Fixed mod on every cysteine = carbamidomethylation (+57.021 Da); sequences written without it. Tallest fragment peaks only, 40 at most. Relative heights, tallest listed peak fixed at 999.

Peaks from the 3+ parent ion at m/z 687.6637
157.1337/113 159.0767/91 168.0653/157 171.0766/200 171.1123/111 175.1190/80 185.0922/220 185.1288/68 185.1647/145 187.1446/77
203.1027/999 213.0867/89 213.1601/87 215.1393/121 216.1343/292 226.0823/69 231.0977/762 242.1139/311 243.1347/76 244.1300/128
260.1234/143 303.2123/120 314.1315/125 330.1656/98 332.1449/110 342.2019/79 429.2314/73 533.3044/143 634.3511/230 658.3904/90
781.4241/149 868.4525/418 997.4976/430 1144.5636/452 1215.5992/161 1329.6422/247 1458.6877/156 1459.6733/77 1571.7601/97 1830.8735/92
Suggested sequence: TETSAIENAFESFTTERK
Assignment confidence: near certain
Elemental formula: C88H137N23O34; Calculated monoisotopic mass: 2059.9698 Da; Mass error: -0.3 ppm; From protein: V-type proton ATPase subunit F (BJF96_g3374, A0A2J8EAX9); Observed mass: 2059.969 Da
Fragment assignments:
303.2123	y2
533.3044	y4
634.3511	y5
781.4241	y6
868.4525	y7
997.4976	y8
1144.5636	y9
1215.5992	y10
1329.6422	y11
1458.6877	y12
1571.7601	y13
1830.8735	y16
231.0977	b2
332.1449	b3
213.0867	b2-H2O
314.1315	b3-H2O
203.1027	a2
157.1337	internal AI-CO
159.0767	internal SA
185.1288	internal AI
215.1393	internal IE-CO
242.1139	internal TSA-H2O
243.1347	internal IE
260.1234	internal TSA

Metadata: Source organism: Verticillium dahliae JR2. Conditions of this sample: strain: JR2; material: mycelium; medium: potato dextrose medium; time: 5 days growth; extract: GFP-Trap pull-down eluate. Digestion protease: trypsin. Tandem mass spectra were obtained on Q Exactive HF. Fragment m/z values are singly charged equivalents where a charge could be assigned, and as recorded otherwise.